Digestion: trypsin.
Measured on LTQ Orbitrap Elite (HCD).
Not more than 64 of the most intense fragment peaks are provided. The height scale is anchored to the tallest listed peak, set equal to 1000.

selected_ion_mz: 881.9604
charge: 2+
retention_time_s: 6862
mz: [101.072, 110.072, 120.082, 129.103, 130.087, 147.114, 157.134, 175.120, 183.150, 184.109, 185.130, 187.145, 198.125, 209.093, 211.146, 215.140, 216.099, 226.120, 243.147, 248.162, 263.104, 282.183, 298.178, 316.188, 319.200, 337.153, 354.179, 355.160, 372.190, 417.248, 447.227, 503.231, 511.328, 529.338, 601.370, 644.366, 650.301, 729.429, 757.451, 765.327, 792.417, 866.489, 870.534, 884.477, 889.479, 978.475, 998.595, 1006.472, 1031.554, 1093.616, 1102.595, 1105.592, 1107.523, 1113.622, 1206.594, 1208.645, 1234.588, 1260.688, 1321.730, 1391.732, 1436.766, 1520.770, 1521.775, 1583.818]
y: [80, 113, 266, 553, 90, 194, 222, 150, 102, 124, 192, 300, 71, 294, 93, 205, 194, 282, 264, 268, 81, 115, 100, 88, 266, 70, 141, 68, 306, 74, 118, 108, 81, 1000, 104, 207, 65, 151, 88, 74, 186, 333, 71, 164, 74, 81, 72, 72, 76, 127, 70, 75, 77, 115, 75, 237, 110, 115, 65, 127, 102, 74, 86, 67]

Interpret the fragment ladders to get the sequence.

Taking the precursor at m/z 881.9604 with its charge of 2+, we get a neutral mass of 1761.906 Da.

Beginning at water plus a proton (19.018), read the y ions from the C-terminus:
y1 147.114: +128.096 = K
y2 248.162: +101.048 = T
y3 319.200: +71.038 = A
y5 529.338: +210.138 = a gap that could be L/I + P
y6 644.366: +115.028 = D
y7 757.451: +113.085 = L/I
y8 870.534: +113.083 = L/I
y9 998.595: +128.061 = Q
y10 1113.622: +115.027 = D
y11 1260.688: +147.066 = F
y12 1391.732: +131.044 = M
y13 1520.770: +129.038 = E
Last y -> MH+ (whole peptide): 242.14 = a gap that could be E + L/I, or K + N

Beginning at a proton (1.007), read the b ions from the N-terminus:
b2 243.147: +242.140 = a gap that could be E + L/I, or K + N
b3 372.190: +129.043 = E
b4 503.231: +131.041 = M
b5 650.301: +147.070 = F
b6 765.327: +115.026 = D
b8 1006.472: +241.145 = a gap that could be L/I + Q
b10 1234.588: +228.116 = a gap that could be D + L/I, or E + V

Partial sequence: <gap 242.140>EMFDQLLD<gap 210.138>ATK. L stands for leucine or isoleucine, which have the same mass.

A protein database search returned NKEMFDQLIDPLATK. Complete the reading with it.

242.140 Da is NK, whose residues add up to 242.138.
210.138 Da is PL, whose residues add up to 210.137.
Whole peptide: calculated 1761.897 Da, measured 1761.906.

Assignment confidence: 0.99
Fragment annotation: {"y5+": 529.338, "y1-H2O+": 129.103, "b3+": 372.190, "b2-NH3+": 226.120, "y2+": 248.162, "imm F": 120.082, "y3+": 319.200, "b2+": 243.147, "internal-LA-CO": 157.134, "y6+": 644.366, "y1+": 147.114, "internal-LA": 185.130, "b3-H2O+": 354.179, "y12+": 1391.732, "y10+": 1113.622, "internal-PLA": 282.183, "y11+": 1260.688, "b10+": 1234.588, "b4+": 503.231, "internal-PL-CO": 183.150, "internal-PL": 211.146, "y1-NH3+": 130.087, "y7+": 757.451, "y13+ iso1": 1521.775, "internal-FD": 263.104, "y5-H2O+": 511.328, "a8+": 978.475, "imm Q": 101.072, "a10+": 1206.594, "b6+": 765.327, "y13+": 1520.770, "b8+": 1006.472, "y9+": 998.595, "y8+": 870.534, "b3-NH3+": 355.160, "b5+": 650.301}